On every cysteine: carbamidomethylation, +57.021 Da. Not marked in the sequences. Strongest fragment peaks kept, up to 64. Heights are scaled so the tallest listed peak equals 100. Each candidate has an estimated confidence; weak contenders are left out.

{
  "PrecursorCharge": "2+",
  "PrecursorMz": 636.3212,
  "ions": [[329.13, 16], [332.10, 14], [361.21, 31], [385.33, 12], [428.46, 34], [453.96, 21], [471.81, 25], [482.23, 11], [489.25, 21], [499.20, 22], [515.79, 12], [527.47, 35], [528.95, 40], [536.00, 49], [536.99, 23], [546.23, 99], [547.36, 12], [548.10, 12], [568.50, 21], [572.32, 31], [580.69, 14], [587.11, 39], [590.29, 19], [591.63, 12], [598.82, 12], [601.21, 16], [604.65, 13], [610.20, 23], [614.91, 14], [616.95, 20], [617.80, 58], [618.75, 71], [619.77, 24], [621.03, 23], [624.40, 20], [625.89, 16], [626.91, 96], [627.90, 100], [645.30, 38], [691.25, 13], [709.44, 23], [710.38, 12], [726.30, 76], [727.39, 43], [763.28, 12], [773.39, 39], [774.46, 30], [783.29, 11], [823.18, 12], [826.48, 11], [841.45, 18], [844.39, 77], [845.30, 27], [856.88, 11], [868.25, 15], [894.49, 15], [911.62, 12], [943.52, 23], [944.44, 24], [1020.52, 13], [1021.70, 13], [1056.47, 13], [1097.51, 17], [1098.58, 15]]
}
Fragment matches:
361.21	y(3) +GER
489.25	y(4) +Q
546.23	y(5) +G
645.30	y(6) +V
773.39	y(7) +Q
844.39	y(8) +A
943.52	y(9) +V
329.13	b(3) +AEQ
499.20	b(5) +VA
726.30	b(7) +QV
783.29	b(8) +G
1097.51	b(11) +QGE
482.23	b(5)-NH3
894.49	b(9)-NH3
547.36	y(5) 13C
727.39	b(7) 13C
845.30	y(8) 13C
Likeliest peptide: AEQVAQVGQGER
ID confidence: almost certain, 99%
Mods: none
Molecular formula: C51H86N18O20
Error: +1.0 ppm
Matched intensity: 33%
Backbone bonds with an ion: 8 of 11
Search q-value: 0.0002
Species: Ceratopteris richardii
Neutral mass: 1270.628 Da

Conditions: The analysed material came from Ceratopteris richardii. Sample details: run type: fraction series; material: frond extract; extract: native extract, size exclusion chromatography. Proteins were subjected to digestion with trypsin. The spectra were recorded on Orbitrap Fusion. Fragment masses are of low resolution, good to about 0.5 m/z.